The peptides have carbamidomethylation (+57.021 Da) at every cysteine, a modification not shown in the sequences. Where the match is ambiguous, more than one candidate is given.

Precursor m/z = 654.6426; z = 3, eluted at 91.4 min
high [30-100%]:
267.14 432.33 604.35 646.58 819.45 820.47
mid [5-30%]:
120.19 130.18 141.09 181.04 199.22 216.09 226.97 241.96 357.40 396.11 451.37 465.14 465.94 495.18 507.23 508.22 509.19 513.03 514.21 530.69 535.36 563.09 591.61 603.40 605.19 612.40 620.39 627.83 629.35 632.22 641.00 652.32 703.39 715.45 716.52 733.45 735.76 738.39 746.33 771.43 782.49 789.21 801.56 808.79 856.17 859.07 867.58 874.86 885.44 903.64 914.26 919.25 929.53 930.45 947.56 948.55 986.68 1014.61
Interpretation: MYTMFDILQSQGDASVR
Certainty: 0.99
Modifications: none | Molecular formula: C84H132N22O28S2 | Theoretical neutral mass: 1960.9023 Da | Bond coverage: 6 of 16 | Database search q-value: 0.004 | Order taken from the database: M1-T3, M4-L8, S10-Q11, G12-D13, S15-R17
Peak annotations: 604.35 = y6 | 819.45 = y8 | 267.14 = a2 | 432.33 = y4 | 947.56 = y9 | 120.19 = imm F | 948.55 = y9 iso1 | 509.19 = b4-H2O | 396.11 = b3 | 801.56 = b14++ | 605.19 = y6 iso1

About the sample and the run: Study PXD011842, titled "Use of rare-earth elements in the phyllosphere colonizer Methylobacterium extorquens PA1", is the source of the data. Sampled organism(s): Methylorubrum extorquens PA1. Sample details: strain: PA1; material: bacterial cells. Protease for the digest: trypsin. Acquired on Orbitrap Fusion with HCD. Low-resolution MS/MS; allow 0.5 m/z on fragment masses.